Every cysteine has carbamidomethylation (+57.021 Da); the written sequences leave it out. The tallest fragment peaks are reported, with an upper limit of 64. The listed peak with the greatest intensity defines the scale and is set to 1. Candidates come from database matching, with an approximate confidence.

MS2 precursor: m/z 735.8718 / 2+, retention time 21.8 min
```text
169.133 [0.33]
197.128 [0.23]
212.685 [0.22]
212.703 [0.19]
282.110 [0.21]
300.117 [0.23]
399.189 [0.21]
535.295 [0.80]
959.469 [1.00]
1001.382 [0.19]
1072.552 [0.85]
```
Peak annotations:
m/z 169.133: int(PV-CO)
m/z 197.128: int(PV)
m/z 282.110: b3-H2O
m/z 300.117: b3
m/z 399.189: b4
m/z 535.295: y5
m/z 959.469: y9
m/z 1072.552: y10
Ranking:
  DSPVLTEGHPGPHK, probability 90%
Modifications: none
Chemical formula: C64H99N19O21
Error: +1.9 ppm
Matched intensity: 86%
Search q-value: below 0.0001
Protein match: Cysteine synthase A (cysK, A0ACD4B229)
Position in protein: 207-220
Measured neutral mass: 1469.729 Da
Residues whose order the peaks leave open: D1-P3, T6-H9, P10-K14

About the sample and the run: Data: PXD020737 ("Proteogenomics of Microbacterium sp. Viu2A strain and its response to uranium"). The sample is from Microbacterium sp. Conditions of this sample: strain: Viu2A. Cleavage enzyme: trypsin. Instrument used: Q Exactive HF.